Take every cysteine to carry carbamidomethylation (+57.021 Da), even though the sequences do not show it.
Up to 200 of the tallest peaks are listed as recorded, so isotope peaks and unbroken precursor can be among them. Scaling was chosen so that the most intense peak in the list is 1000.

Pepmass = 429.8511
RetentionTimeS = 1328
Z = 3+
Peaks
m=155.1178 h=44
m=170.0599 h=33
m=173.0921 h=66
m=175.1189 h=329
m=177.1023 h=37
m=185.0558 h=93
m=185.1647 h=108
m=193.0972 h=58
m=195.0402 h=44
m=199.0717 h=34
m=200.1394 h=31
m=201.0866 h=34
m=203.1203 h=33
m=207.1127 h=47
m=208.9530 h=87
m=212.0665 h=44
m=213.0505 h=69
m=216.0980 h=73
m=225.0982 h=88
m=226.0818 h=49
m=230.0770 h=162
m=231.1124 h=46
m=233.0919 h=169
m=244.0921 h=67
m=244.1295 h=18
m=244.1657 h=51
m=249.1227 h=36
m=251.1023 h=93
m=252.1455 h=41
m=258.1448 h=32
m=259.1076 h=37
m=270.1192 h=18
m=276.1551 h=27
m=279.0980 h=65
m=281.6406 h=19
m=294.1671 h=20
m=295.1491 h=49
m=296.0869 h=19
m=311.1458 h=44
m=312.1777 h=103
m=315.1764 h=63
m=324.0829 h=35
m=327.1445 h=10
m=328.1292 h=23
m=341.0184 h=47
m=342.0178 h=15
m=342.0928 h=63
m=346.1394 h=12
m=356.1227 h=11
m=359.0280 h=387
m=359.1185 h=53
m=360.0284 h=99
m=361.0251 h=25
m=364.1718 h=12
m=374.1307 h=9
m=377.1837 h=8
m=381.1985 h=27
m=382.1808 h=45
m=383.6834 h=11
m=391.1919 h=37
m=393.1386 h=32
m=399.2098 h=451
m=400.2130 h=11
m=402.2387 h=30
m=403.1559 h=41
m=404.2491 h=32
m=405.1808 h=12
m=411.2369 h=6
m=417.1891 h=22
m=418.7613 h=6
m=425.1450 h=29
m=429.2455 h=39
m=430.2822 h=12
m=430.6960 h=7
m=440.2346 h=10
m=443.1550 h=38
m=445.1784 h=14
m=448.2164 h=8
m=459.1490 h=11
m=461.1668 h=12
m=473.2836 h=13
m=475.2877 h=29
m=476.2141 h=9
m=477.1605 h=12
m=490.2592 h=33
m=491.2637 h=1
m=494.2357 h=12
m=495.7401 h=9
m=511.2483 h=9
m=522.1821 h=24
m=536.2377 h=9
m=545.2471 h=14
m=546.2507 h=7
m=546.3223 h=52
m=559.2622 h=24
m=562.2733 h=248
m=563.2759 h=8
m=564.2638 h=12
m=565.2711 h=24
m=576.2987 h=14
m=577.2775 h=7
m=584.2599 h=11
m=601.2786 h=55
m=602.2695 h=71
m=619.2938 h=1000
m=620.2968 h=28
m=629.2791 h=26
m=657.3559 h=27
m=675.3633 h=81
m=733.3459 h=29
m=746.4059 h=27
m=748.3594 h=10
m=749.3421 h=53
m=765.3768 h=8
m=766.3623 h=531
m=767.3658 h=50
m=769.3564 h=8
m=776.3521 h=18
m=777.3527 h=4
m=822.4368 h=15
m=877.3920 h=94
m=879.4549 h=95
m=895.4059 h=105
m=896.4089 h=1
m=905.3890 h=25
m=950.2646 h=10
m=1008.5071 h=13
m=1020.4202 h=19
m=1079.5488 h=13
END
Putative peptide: YDNEFGYSHR (99%)
Chemical formula: C57H74N16O19; Monoisotopic mass: 1286.5316 Da; Error: -0.1 ppm; Explained intensity: 55%; Bond coverage: 8 of 9; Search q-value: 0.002; Precursor neutral mass: 1286.531 Da; Order not shown by the fragments: Y1-D2
Assigned peaks:
ion	m/z
y1	175.1189
internal NE-CO	216.0980
internal SH	225.0982
internal NE-H2O	226.0818
internal DN	230.0770
internal NE	244.0921
a2	251.1023
b2	279.0980
y4^2	281.6406
y2-H2O	294.1671
y2-NH3	295.1491
y2	312.1777
internal DNE	359.1185
y3-H2O	381.1985
y3-NH3	382.1808
y6^2	383.6834
b3	393.1386
y3	399.2098
y3 iso1	400.2130
b4	522.1821
y4-NH3	545.2471
y4-NH3 iso1	546.2507
y4	562.2733
y4 iso1	563.2759
y5-H2O	601.2786
y5-NH3	602.2695
y5	619.2938
y5 iso1	620.2968
y6-H2O	748.3594
y6-NH3	749.3421
y6	766.3623
y6 iso1	767.3658
y7-H2O	877.3920
y7	895.4059
y7 iso1	896.4089

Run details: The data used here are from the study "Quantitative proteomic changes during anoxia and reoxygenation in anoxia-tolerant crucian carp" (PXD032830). Tissue lysis, acetone precipitation, reduction and alkylation, trypsin digestion, ZipTip C18 cleanup; nano-LC on a 50 cm PepMap C18 column with a Q Exactive, data-dependent top-10 HCD, label-free quantification. For digestion, trypsin was used. The instrument in this experiment was Q Exactive.